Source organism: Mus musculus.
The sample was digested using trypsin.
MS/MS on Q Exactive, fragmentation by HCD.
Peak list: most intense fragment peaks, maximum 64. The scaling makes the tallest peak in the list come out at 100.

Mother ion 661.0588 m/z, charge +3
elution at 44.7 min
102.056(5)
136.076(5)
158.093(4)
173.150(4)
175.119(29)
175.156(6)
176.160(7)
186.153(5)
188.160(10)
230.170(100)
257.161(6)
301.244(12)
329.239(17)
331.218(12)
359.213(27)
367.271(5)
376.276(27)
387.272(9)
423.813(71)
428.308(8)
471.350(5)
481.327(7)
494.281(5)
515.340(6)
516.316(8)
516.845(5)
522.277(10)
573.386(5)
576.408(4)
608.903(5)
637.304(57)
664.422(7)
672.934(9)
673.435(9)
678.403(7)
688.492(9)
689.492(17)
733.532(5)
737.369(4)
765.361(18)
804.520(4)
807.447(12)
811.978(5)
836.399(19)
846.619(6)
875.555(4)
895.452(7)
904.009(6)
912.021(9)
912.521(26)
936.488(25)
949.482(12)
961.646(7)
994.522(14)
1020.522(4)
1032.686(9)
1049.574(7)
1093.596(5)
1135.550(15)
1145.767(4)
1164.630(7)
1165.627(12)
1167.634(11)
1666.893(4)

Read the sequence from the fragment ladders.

In neutral form, the 3+ precursor at m/z 661.0588 has a mass of 1980.155 Da.

For the y series, read from the C-terminus and start from water plus a proton (19.018):
y1 376.276: +357.258 = K(+229.16)
y2 733.532: +357.256 = K(+229.16)
y3 846.619: +113.087 = L/I
y4 961.646: +115.027 = D
y5 1032.686: +71.040 = A
y6 1145.767: +113.081 = L/I
From the final y ion to the full peptide (MH+): 835.39 = a gap of unknown composition

b ladder, read from the N-terminal end, beginning with a proton (1.007):
b1 359.213: +358.206 = E with the terminal +229.16
b2 522.277: +163.064 = Y
b3 637.304: +115.027 = D
b4 765.361: +128.057 = Q
b5 836.399: +71.038 = A
b6 949.482: +113.083 = L/I
b7 1020.522: +71.040 = A
b8 1135.550: +115.028 = D
Beyond the last b ion, up to the whole peptide (MH+, less water): 827.60 = a gap of unknown composition

We match the spectrum to (tmt)-EYDQALADLK(tmt)K(tmt), calculated mass 1980.150 Da. The ladders do not distinguish L from I.

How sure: 0.99
Ion assignments:
102.056  immonium E
136.076  immonium Y
230.170  whole tag
331.218  a(1)
359.213  b(1)
367.271  y(2)²⁺
376.276  y(1)
423.813  y(3)²⁺
471.350  int. LK(tmt)
481.327  y(4)²⁺
494.281  a(2)
516.845  y(5)²⁺
522.277  b(2)
573.386  y(6)²⁺
608.903  y(7)²⁺
637.304  b(3)
664.422  y(8)-NH3²⁺
672.934  y(8)²⁺
673.435  y(8)²⁺ 13C
733.532  y(2)
737.369  a(4)
765.361  b(4)
811.978  y(10)²⁺
836.399  b(5)
846.619  y(3)
949.482  b(6)
961.646  y(4)
1020.522  b(7)
1032.686  y(5)
1135.550  b(8)
1145.767  y(6)